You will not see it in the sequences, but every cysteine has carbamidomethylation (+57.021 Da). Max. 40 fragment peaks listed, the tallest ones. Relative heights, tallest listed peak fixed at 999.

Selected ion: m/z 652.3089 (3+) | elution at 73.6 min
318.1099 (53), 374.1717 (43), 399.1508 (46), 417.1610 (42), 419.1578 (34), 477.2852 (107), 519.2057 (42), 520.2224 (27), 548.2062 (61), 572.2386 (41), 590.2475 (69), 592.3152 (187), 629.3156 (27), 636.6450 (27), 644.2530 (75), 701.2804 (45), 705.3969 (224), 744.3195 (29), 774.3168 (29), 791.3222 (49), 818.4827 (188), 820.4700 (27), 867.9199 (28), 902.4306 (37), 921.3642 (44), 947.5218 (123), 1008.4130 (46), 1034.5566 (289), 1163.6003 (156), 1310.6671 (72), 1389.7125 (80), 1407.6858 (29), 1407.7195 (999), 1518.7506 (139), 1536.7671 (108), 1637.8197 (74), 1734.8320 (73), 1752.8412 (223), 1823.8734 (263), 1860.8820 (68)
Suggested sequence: MADTEPFESELLDAMKK
Confidence: near certain
Formula: C84H135N19O30S2
Calculated mass: 1953.9064 Da
Matched intensity: 87%
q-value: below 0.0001
Measured neutral mass: 1953.905 Da
Fragment assignments: {"b3": 318.1099, "int(EPF)": 374.1717, "int(ADTE)": 417.1610, "b4": 419.1578, "y4": 477.2852, "b5": 548.2062, "int(PFESE)": 590.2475, "y5": 592.3152, "y6": 705.3969, "b7-H2O": 774.3168, "y7": 818.4827, "y15-H2O++": 867.9199, "b8": 921.3642, "y8": 947.5218, "b9": 1008.4130, "y9": 1034.5566, "y10": 1163.6003, "y11": 1310.6671, "y12-H2O": 1389.7125, "y12": 1407.7195, "y13-H2O": 1518.7506, "y13": 1536.7671, "y14": 1637.8197, "y15-H2O": 1734.8320, "y15": 1752.8412, "y16": 1823.8734}

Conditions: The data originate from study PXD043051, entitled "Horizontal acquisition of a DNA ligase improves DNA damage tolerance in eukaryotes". Source organism: Adineta vaga. Experimental condition: material: whole animal soluble protein extract. Protease for the digest: trypsin. Data acquired on timsTOF Pro.